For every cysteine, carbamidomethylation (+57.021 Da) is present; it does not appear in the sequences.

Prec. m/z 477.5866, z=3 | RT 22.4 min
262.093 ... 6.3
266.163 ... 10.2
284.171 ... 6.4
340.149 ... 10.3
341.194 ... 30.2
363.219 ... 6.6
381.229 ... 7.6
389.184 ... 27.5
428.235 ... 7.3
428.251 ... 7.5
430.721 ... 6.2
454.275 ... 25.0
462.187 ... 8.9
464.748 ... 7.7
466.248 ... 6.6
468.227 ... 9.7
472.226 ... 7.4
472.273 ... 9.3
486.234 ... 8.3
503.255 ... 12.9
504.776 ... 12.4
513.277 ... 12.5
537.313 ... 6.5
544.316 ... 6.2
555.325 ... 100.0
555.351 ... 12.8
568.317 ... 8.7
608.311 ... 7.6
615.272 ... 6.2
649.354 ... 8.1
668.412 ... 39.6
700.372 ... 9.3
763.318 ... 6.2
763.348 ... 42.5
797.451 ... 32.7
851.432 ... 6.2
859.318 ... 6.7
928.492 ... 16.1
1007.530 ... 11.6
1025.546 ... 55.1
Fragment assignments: 284.171 (y2 +HK) | 341.194 (y3 +G) | 454.275 (y4 +L) | 555.325 (y5 +T) | 668.412 (y6 +I) | 797.451 (y7 +E) | 928.492 (y8 +M) | 464.748 (y8 2+) | 1025.546 (y9 +P) | 513.277 (y9 2+) | 503.255 (b4) | 763.348 (b6 +ME) | 266.163 (y2-H2O) | 537.313 (y5-H2O) | 1007.530 (y9-H2O) | 568.317 (y10-H2O 2+) | 389.184 (b3-NH3) | 486.234 (b4-NH3)
Peptide: YNKPMEITLGHK
Estimated probability: 0.99
Mods: none; Elemental formula: C64H103N17O18S; Monoisotopic mass: 1429.7388 Da; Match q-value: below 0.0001

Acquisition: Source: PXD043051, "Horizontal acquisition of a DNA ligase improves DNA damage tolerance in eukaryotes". The biological material was derived from Adineta vaga. Conditions of this sample: material: whole animal soluble protein extract. Protease: trypsin. Instrument used: timsTOF Pro.